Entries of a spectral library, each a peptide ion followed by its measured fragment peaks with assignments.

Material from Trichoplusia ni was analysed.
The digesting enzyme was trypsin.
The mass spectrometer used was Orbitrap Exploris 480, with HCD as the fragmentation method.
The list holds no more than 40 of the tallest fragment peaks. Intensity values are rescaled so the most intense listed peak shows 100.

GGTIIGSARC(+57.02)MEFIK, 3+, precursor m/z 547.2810
x=1198.573 y=9 y10
x=1165.547 y=15
x=1137.549 y=11
x=1052.465 y=33
x=1024.472 y=12
x=1018.482 y=5
x=939.384 y=20
x=905.395 y=27
x=792.314 y=19
x=712.870 y=19 y12++
x=701.857 y=6
x=688.360 y=5
x=656.330 y=100 y11++
x=645.316 y=7
x=599.788 y=61 y10++
x=589.276 y=11
x=588.774 y=8
x=571.279 y=6 y9++
x=522.270 y=7
x=512.739 y=6
x=456.195 y=4
x=407.267 y=4 y3
x=329.182 y=7 b4
x=311.171 y=17 b4-H2O
x=301.186 y=8 a4
x=283.176 y=48
x=260.197 y=16 y2
x=226.155 y=7
x=216.098 y=20 b3
x=199.180 y=7
x=198.087 y=12 b3-H2O
x=197.129 y=11
x=187.144 y=20
x=170.092 y=13
x=169.133 y=15
x=147.113 y=45 y1
x=143.118 y=10
x=130.086 y=24 y1-NH3
x=129.102 y=43 y1-H2O
x=120.081 y=43 imm F
Certainty: near certain